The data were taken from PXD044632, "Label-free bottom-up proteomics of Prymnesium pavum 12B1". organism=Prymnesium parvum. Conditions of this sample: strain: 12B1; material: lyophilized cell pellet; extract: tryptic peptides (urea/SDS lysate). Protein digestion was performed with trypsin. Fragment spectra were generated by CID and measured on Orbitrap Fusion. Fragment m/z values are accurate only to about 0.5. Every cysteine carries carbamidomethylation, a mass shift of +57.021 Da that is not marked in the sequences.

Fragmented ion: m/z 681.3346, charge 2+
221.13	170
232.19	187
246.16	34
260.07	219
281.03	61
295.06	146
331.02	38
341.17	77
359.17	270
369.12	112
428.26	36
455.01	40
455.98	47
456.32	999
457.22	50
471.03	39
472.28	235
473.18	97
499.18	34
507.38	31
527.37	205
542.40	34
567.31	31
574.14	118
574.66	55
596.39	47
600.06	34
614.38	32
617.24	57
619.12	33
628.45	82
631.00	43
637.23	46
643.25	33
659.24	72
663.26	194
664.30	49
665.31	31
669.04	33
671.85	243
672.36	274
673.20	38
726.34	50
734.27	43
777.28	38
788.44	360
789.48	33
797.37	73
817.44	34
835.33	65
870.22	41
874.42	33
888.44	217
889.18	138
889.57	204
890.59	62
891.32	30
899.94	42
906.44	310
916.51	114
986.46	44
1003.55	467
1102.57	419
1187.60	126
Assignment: CVVSQCTAPLAR, very strong
Mods: only the fixed ones
Molecular formula: C55H96N18O18S2
Calculated mass: 1360.6591 Da
Intensity explained: 61%
Cleavages seen: 9 of 11
Organism: Prymnesium parvum
Ion assignments:
y4+: 456.32
y9+: 1003.55
y10+: 1102.57
y7+: 788.44
b8+: 906.44
p-H2O++: 672.36
b3+: 359.17
b2+: 260.07
b8-H2O+: 888.44
y5+: 527.37
a2+: 232.19
b11+: 1187.60
b5+: 574.14
y8+: 916.51
y6+: 628.45
b7+: 835.33
y4+ 13C: 457.22
b6+: 734.27
b4-H2O+: 428.26
b7-H2O+: 817.44
y2+: 246.16
y7+ 13C: 789.48